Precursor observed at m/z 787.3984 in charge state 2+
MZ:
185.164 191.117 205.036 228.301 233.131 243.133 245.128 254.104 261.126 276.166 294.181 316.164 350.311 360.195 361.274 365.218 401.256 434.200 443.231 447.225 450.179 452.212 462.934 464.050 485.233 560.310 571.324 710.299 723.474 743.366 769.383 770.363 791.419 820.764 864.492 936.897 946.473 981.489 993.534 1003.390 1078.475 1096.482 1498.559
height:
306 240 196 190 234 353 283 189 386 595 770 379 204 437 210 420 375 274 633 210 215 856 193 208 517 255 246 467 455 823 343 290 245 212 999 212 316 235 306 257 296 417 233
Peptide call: [-17.0265]-QPKDEEPFAALAFK
P(correct): 90%
Other possibilities: none close
Error: -0.1 ppm
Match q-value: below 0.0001
Protein match: Elongation factor G (fusA-1, Q8KAG9)
Peak identities: y8 (864.49), b4 (452.21), y2 (294.18), b6 (710.30), y3 (365.22), b10 (1096.48), PFA internal (316.16), y9 (993.53), b10-18 (1078.48), b4-18 (434.20), PFAALA internal (571.32)

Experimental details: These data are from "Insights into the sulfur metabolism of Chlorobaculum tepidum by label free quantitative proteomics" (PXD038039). Sample from Chlorobaculum tepidum TLS. Recorded for this sample: material: whole cell lysate; time: 40 hours post incubation. Digestion: trypsin. Ion dissociation was performed by HCD.